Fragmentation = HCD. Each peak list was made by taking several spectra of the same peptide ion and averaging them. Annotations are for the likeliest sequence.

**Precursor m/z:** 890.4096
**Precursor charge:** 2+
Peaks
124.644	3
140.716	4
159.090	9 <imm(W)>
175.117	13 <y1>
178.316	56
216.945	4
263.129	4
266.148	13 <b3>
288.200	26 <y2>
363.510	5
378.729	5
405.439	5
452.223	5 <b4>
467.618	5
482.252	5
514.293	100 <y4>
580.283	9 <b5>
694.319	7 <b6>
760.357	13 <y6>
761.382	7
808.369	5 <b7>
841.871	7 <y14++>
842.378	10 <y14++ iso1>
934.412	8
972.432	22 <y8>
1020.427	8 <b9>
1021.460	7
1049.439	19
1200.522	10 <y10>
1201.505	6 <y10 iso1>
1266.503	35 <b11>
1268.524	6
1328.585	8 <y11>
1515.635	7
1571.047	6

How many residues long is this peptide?
A total of 15 residues.

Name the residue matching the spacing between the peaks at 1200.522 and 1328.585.
Measured gap 128.063 versus residue mass 128.059: a match to glutamine (Q).

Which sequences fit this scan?
PPAWQNNPDMDPELR
Reliability: 99%

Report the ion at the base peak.
m/z 514.293 is y4: the last 4 residues (PELR), charge 1+.

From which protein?
Glutamate synthase [NADPH] large chain (gltB, P09831), residues 306 to 320.